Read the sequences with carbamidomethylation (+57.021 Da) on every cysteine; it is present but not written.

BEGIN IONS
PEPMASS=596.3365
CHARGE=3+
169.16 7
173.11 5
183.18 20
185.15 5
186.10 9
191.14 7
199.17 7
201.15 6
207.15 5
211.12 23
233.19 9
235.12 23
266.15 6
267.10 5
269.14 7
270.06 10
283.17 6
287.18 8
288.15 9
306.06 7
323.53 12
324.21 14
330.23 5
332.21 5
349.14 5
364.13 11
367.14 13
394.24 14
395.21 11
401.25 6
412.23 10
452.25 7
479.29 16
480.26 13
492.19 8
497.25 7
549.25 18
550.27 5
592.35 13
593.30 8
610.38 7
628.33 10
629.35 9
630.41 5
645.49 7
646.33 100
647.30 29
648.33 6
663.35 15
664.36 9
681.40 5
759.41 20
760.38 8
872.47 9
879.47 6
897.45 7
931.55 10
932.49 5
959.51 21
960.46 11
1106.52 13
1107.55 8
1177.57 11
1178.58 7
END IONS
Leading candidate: QGTPLIAFSLLPHEQK(+8)
Estimated confidence: almost certain, 99%
PTMs: a heavy SILAC label on K16; Formula: C76[13C]6H131N19[15N]2O23; Calculated mass: 1785.9869 Da; Mass error: +0.4 ppm; Explained intensity: 59%; Bond coverage: 12 of 15; Protein match: Pre-rRNA-processing protein TSR1 homolog (TSR1, Q2NL82); Residues: 575-590; Species: Homo sapiens; Precursor neutral mass: 1785.988 Da; Order not fixed by the main ion series: Q1-G2, P4-L5, Q15-K16
Assigned peaks: b2 186.10, y2-17 266.15, b3-18 269.14, b3-17 270.06, y2 283.17, b3 287.18, b4-17 367.14, y3-18 394.24, y3 412.23, b5-18 479.29, b5 497.25, y4 549.25, y4+i 550.27, b6-18 592.35, b6 610.38, y5-18 628.33, y5 646.33, y5+i 647.30, b7-18 663.35, b7 681.40, y6 759.41, y6+i 760.38, y7 872.47, b9-18 897.45, y8 959.51, y8+i 960.46, y9 1106.52, y9+i 1107.55, y10 1177.57, y10+i 1178.58

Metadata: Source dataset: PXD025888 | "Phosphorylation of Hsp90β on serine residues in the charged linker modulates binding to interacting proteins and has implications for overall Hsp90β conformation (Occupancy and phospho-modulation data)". Material from Homo sapiens was analysed. Measurements were performed with Orbitrap Fusion as the instrument. MS2 resolution: low (0.5 m/z tolerance).